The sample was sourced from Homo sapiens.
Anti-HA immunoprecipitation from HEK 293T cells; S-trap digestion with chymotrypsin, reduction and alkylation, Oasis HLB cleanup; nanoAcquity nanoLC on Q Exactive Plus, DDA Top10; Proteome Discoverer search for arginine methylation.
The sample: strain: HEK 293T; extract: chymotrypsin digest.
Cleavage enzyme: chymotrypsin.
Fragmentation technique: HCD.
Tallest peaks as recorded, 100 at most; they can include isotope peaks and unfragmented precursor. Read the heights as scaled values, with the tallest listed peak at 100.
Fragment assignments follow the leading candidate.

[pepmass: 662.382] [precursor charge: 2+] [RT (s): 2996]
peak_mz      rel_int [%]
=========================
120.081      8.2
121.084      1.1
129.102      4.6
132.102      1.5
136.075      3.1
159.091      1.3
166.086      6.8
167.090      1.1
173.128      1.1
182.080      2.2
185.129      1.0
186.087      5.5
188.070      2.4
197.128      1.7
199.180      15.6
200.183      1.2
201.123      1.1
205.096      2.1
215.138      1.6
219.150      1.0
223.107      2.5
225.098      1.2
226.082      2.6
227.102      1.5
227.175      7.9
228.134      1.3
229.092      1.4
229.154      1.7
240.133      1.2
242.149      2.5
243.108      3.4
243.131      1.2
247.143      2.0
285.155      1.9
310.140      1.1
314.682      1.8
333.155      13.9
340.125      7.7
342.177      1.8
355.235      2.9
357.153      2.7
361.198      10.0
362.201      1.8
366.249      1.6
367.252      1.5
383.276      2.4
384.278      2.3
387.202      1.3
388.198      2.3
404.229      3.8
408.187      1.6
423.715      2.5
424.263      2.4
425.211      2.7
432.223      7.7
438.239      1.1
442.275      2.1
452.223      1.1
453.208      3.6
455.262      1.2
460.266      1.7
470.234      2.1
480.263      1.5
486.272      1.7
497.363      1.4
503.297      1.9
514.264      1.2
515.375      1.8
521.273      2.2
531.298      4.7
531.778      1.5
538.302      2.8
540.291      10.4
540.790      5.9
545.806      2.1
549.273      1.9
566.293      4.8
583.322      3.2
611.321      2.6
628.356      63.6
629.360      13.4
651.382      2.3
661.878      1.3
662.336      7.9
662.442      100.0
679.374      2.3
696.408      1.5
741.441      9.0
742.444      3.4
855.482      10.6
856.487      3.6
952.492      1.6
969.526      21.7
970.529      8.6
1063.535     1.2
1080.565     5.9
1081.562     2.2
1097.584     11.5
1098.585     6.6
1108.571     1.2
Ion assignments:
  205.096 y1 +W
  361.198 y2 +R
  460.266 y3 +V
  531.298 y4 +A
  628.356 y5 +P
  314.682 y5++
  741.441 y6 +L
  855.482 y7 +N
  969.526 y8 +N
  1097.584 y9 +Q
  227.175 b2 +LL
  355.235 b3 +Q
  583.322 b5 +NN
  696.408 b6 +L
  952.492 y8-NH3
  1080.565 y9-NH3
  566.293 b5-NH3
  679.374 b6-NH3
  199.180 a2
  228.134 int. NL
  229.092 int. NN
  242.149 int. LQ
  243.108 int. QN
  342.177 int. NNL
  357.153 int. QNN
  424.263 int. PAVR
  470.234 int. LQNN
  159.091 imm. W
  200.183 a2 M+1
  362.201 y2 M+1
  629.360 y5 M+1
  742.444 y6 M+1
  856.487 y7 M+1
  970.529 y8 M+1
  1081.562 y9-NH3 M+1
  1098.585 y9 M+1
Assignment: LLQNNLPAVRW (0.99)
Modified residues: none | Molecular formula: C61H98N18O15 | Theoretical neutral mass: 1322.7459 Da | Matched intensity: 47% | Bonds covered: 9 of 10 | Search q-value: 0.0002 | From protein: T-complex protein 1 subunit epsilon (CCT5, P48643) | Location: 314-324 | Species: Homo sapiens | Neutral mass: 1322.749 Da